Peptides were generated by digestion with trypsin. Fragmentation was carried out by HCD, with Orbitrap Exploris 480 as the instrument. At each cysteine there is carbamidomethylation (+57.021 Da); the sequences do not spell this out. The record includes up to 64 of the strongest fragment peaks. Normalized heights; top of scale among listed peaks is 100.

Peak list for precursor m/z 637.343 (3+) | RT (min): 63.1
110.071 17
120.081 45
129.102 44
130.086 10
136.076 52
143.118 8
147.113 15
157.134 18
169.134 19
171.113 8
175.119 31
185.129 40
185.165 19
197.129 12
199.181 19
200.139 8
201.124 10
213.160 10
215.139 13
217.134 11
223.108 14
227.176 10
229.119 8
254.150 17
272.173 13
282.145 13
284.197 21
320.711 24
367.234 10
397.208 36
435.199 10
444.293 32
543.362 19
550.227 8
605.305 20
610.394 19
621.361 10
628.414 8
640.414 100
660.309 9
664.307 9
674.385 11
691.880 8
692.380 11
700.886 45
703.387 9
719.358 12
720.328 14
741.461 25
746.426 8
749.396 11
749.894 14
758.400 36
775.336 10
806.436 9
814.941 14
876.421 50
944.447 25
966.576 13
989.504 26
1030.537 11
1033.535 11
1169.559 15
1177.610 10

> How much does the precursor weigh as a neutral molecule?
Result 1909.007 Da; calc: (m/z − 1.00728) × 3.

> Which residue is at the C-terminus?
Arginine, R.

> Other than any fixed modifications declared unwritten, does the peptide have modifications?
Yes (cyclisation to pyroglutamate on the N-terminus).

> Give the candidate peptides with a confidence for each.
1) [Gln->pyro-Glu]-QAVLDYRDPQTPVGIVR (confidence 0.99)

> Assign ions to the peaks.
y6 at 640.414; imm. Y at 136.076; y12++ at 700.886; y13++ at 758.400; y4 at 444.293; y1 at 175.119; b8 at 944.447; y7 at 741.461; y6++ at 320.711; internal-AVL at 284.197; internal-PV-CO at 169.134; y5 at 543.362; internal-VL-CO at 185.165; a3 at 254.150; b10 at 1169.559; y13-NH3++ at 749.894; y14++ at 814.941; b3 at 282.145; y9 at 966.576; internal-PV at 197.129; y13-H2O++ at 749.396; y12-H2O++ isotope at 692.380; internal-DYR at 435.199; internal-VL at 213.160; internal-LD-CO at 201.124; internal-PVGI at 367.234; y14-NH3++ at 806.436; internal-DYRD at 550.227; y12-H2O++ at 691.880; internal-AV at 171.113; internal-AV-CO at 143.118; internal-LD at 229.119

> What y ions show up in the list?
y1, y4, y5, y6, y7, y9, y12, y13 and y14.

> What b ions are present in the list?
b3, b8 and b10.

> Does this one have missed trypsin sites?
1 (after R7).

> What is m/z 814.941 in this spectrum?
That peak, m/z 814.941, is y14++: the last 14 residues (LDYRDPQTPVGIVR), charge 2+.